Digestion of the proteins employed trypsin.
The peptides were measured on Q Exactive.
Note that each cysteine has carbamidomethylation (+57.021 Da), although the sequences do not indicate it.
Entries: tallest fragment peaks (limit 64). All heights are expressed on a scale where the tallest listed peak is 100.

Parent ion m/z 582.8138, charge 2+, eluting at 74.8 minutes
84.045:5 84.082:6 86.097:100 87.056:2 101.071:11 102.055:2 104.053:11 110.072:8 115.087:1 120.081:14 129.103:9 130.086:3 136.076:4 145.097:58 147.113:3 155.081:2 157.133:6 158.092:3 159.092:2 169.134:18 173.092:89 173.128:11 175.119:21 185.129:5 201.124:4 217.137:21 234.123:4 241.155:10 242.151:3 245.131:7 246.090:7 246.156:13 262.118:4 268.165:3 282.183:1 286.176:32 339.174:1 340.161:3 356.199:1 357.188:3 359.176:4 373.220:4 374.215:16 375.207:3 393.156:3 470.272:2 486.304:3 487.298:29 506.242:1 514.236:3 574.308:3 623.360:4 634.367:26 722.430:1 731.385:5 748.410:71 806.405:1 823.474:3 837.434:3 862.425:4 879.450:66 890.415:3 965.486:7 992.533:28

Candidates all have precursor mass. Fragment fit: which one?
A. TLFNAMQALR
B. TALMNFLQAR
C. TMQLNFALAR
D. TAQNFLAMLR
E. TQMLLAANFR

TALMNFLQAR (B).

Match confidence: 0.99
Peak assignments:
86.097: Imm-L/I
173.092: b2+
748.410: y6+
879.450: y7+
145.097: a2+
286.176: b3+
487.298: y4+
992.533: y8+
634.367: y5+
175.119: y1+
217.137: int. LM-CO
374.215: y3+
120.081: Imm-F
246.156: y2+
101.071: Imm-Q
104.053: Imm-M
245.131: int. LM
246.090: int. MN
157.133: int. AL-CO
185.129: int. AL
731.385: y6-NH3+
84.045: Imm-Q-NH3
359.176: int. LMN
862.425: y7-NH3+
262.118: int. NF
234.123: int. NF-CO
357.188: y3-NH3+
268.165: b3-H2O+
242.151: int. LQ
514.236: b5-NH3+
393.156: int. MNF
158.092: y1-NH3+
470.272: y4-NH3+
87.056: Imm-N
155.081: b2-H2O+
506.242: int. LMNF